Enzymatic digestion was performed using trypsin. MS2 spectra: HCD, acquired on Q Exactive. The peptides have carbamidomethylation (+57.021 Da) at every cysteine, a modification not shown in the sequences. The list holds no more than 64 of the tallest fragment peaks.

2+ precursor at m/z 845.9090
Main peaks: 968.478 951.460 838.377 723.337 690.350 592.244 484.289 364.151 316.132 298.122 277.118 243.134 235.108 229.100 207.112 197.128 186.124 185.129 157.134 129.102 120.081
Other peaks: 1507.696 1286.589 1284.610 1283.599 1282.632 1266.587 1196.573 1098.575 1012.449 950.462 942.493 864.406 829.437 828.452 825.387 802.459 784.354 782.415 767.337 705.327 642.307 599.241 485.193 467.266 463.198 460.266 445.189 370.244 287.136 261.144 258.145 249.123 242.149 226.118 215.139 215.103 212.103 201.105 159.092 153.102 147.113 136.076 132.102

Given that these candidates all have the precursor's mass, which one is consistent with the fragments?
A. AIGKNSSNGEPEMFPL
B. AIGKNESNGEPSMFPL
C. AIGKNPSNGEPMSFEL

Selected: C, AIGKNPSNGEPMSFEL. The b and y ions that match come to 5 for A, 5 for B and 12 for C.

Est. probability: 0.99
Peak labels: 132.102 is y1; 261.144 is y2; 723.337 is y6; 185.129 is b2; 242.149 is b3; 370.244 is b4; 484.289 is b5; 782.415 is b8; 968.478 is b10; 1196.573 is b12; 1283.599 is b13; 642.307 is b13++; 243.134 is y2-H2O; 705.327 is y6-H2O; 467.266 is b5-NH3; 950.462 is b10-H2O; 951.460 is b10-NH3; 1266.587 is b13-NH3; 157.134 is a2; 298.122 is internal-PMS-H2O; 316.132 is internal-PMS; 364.151 is internal-SFE; 463.198 is internal-PMSF; 592.244 is internal-PMSFE; 120.081 is Imm-F; 1284.610 is b13 isotope